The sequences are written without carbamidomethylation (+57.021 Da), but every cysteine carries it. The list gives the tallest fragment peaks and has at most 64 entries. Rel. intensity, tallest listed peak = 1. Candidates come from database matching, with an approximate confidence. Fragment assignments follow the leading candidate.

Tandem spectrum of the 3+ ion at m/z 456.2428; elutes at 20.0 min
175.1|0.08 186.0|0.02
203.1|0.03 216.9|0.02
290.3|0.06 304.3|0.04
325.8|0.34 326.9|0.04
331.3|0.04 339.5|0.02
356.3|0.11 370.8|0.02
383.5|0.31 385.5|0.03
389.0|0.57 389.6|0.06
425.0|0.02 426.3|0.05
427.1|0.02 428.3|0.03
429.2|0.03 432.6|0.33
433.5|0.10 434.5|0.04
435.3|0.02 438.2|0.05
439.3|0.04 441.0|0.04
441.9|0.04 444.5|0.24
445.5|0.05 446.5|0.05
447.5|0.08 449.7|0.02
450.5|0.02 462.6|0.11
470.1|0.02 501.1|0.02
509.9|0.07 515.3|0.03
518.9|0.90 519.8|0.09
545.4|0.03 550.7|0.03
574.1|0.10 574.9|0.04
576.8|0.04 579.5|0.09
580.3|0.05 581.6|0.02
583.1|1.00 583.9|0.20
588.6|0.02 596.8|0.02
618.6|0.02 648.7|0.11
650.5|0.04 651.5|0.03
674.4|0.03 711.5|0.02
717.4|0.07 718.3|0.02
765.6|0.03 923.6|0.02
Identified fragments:
| m/z | ion |
|---|---|
| 304.3 | y2+ |
| 432.6 | y3+ |
| 579.5 | y4+ |
| 650.5 | y5+ |
| 325.8 | y5++ |
| 765.6 | y6+ |
| 383.5 | y6++ |
| 923.6 | y8+ |
| 462.6 | y8++ |
| 518.9 | y9++ |
| 583.1 | y10++ |
| 389.0 | y10+++ |
| 648.7 | y11++ |
| 331.3 | b3+ |
| 444.5 | b4+ |
| 717.4 | b7+ |
| 574.1 | y10-H2O++ |
| 433.5 | y3+ 13C |
| 445.5 | b4+ 13C |
| 718.3 | b7+ 13C |
Rank 1: AMKIGTDAFKER
Certainty: 99%
Calculated mass: 1365.7075 Da
Mass error: -0.7 ppm
Intensity explained: 71%
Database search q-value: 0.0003
Protein match: Lactate utilization protein B (lutB, O07021)
Position in protein: 2-13
Protein's organism: Bacillus subtilis
Measured neutral mass: 1365.707 Da

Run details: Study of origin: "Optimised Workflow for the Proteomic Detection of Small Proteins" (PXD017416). The origin of the sample is Bacillus subtilis subsp. subtilis str. 168. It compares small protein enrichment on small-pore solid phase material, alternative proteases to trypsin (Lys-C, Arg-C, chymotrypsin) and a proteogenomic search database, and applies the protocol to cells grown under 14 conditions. The proteins underwent trypsin digestion. Ions fragmented via CID. Fragment masses are of low resolution, good to about 0.5 m/z.